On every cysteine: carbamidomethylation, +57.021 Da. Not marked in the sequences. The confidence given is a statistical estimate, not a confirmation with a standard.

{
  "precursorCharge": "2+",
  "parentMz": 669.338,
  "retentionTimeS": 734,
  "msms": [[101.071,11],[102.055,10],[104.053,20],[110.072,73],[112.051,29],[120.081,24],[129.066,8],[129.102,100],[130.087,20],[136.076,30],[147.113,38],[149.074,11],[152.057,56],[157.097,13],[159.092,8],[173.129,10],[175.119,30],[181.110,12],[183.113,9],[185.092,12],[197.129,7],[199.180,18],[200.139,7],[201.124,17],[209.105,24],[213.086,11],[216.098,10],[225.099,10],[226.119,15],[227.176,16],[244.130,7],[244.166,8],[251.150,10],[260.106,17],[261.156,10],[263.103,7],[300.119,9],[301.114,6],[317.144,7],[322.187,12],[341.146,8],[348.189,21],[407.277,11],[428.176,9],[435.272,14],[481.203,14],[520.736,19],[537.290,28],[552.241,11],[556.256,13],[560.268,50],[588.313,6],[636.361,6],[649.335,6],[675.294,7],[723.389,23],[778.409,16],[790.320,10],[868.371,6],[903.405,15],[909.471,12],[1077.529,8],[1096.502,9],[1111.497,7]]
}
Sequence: ILAHLDDPDSNK
Reliability: 99%
Mods: none | Elemental formula: C57H92N16O21 | Calculated mass: 1336.6623 Da | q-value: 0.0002 | Source protein: mRNA transport regulator MTR2 (MTR2, P34232) | Measured neutral mass: 1336.661 Da | Residues the ladder does not order: P8-D9
Fragment assignments:
m/z 147.113: y1
m/z 261.156: y2
m/z 348.189: y3
m/z 560.268: y5
m/z 675.294: y6
m/z 790.320: y7
m/z 903.405: y8
m/z 520.736: y9^2
m/z 1111.497: y10
m/z 556.256: y10^2
m/z 227.176: b2
m/z 435.272: b4
m/z 778.409: b7
m/z 1077.529: b10
m/z 129.102: y1-H2O
m/z 130.087: y1-NH3
m/z 244.130: y2-NH3
m/z 199.180: a2
m/z 407.277: a4
m/z 300.119: int. PDS
m/z 322.187: int. LAH
m/z 481.203: int. HLDD
m/z 110.072: immonium H

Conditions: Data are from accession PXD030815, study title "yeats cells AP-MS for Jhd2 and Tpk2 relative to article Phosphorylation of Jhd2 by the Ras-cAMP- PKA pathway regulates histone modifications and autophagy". This sample is of Saccharomyces cerevisiae origin. The sample: material: affinity-purified protein complexes from cell lysate; medium: YPD rich medium; time: grown to OD600 1.0; extract: anti-FLAG or IgG bead affinity purification, on-bead trypsin digest. The protein sample was treated with trypsin for digestion. Note that the data were acquired on Q Exactive HF with HCD fragmentation.